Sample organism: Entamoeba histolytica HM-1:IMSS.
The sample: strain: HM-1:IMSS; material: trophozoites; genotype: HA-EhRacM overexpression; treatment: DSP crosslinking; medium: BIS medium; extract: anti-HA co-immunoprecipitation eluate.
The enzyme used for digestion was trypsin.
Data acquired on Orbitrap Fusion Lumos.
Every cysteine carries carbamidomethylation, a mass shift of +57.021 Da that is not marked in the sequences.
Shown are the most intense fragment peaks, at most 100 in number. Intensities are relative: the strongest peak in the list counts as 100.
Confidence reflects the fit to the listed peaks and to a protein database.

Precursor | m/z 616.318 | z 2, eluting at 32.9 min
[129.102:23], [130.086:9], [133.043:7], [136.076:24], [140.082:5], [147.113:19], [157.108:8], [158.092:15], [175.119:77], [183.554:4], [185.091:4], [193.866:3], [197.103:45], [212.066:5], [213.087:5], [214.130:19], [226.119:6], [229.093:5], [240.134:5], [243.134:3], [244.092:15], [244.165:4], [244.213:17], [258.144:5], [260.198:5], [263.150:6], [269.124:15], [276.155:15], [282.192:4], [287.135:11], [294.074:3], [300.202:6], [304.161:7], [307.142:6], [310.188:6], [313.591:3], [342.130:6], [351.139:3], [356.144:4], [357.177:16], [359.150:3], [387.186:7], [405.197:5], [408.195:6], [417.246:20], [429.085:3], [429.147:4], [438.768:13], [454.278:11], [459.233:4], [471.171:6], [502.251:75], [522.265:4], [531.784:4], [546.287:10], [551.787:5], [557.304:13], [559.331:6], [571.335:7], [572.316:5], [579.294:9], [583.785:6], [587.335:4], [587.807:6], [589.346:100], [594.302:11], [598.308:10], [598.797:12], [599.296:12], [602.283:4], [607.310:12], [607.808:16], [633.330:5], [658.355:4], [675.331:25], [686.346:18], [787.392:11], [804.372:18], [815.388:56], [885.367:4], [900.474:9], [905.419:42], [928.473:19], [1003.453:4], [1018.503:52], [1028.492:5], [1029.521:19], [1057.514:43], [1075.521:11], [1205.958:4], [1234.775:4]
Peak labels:
175.12 → y1
304.16 → y2
417.25 → y3
546.29 → y4
675.33 → y5
804.37 → y6
905.42 → y7
1018.50 → y8
587.81 → y9^2
214.13 → b2
557.30 → b5
686.35 → b6
815.39 → b7
408.20 → b7^2
928.47 → b8
1057.51 → b9
157.11 → y1-H2O
158.09 → y1-NH3
287.14 → y2-NH3
579.29 → y9-NH3^2
197.10 → b2-NH3
310.19 → b3-NH3
658.36 → a6
787.39 → a7
900.47 → a8
1029.52 → a9
607.31 → precursor-H2O^2
607.81 → precursor-NH3^2
243.13 → internal-EI
ID: GRLTEEEIER (very high)
PTMs: none | Calculated monoisotopic mass: 1230.6204 Da | Bond coverage: 9 of 9 | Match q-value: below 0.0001 | Observed mass: 1230.621 Da